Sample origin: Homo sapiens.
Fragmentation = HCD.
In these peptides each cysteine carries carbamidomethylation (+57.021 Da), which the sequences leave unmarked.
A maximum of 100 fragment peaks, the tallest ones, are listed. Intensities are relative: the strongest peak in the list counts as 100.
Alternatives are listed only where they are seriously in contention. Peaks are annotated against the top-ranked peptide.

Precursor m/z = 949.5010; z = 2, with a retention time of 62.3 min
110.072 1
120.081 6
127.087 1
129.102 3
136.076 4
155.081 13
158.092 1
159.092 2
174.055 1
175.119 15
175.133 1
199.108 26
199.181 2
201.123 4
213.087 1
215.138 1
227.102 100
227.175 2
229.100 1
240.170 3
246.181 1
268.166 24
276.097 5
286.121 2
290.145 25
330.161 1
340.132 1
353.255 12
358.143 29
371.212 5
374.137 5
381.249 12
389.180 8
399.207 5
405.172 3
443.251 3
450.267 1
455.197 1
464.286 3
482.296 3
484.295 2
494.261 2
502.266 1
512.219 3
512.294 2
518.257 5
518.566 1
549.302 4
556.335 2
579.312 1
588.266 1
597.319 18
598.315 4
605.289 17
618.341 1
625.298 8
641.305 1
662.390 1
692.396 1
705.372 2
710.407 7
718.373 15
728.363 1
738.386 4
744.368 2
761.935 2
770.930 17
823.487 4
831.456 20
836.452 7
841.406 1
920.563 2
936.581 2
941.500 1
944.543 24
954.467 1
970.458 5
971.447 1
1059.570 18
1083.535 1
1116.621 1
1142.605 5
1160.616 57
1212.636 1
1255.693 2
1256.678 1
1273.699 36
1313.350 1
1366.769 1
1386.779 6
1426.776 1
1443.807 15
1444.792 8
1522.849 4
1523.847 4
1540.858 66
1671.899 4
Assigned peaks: 175.119 y1 +R, 290.145 y2 +D, 405.172 y3 +D, 518.257 y4 +L, 605.289 y5 +S, 718.373 y6 +L, 831.456 y7 +L, 944.543 y8 +I, 1059.570 y9 +D, 1160.616 y10 +T, 1273.699 y11 +I, 1386.779 y12 +L, 1443.807 y13 +G, 1540.858 y14 +P, 770.930 y14²⁺, 1671.899 y15 +M, 836.452 y15²⁺, 227.102 b2 +PE, 358.143 b3 +M, 455.197 b4 +P, 512.219 b5 +G, 625.298 b6 +L, 738.386 b7 +I, 954.467 b9 +TD, 158.092 y1-NH3, 588.266 y5-NH3, 1142.605 y10-H2O, 1255.693 y11-H2O, 1256.678 y11-NH3, 1426.776 y13-NH3, 1522.849 y14-H2O, 340.132 b3-H2O, 199.108 a2, 127.087 internal-PG-CO, 155.081 internal-PG, 199.181 internal-LI-CO, 201.123 internal-LS, 215.138 internal-IT, 227.175 internal-LI, 229.100 internal-MP, 268.166 internal-PGL, 286.121 internal-MPG, 381.249 internal-PGLI, 399.207 internal-MPGL, 443.251 internal-LITD, 482.296 internal-PGLIT, 1523.847 y14-H2O isotope
Ranked matches:
* PEMPGLITDILLSLDDR (confidence 99%)
Modifications: none
Mass error: +0.4 ppm
Source protein: Methanethiol oxidase (SELENBP1, Q13228)
Taxon: Homo sapiens
Order not fixed by the main ion series: P1-E2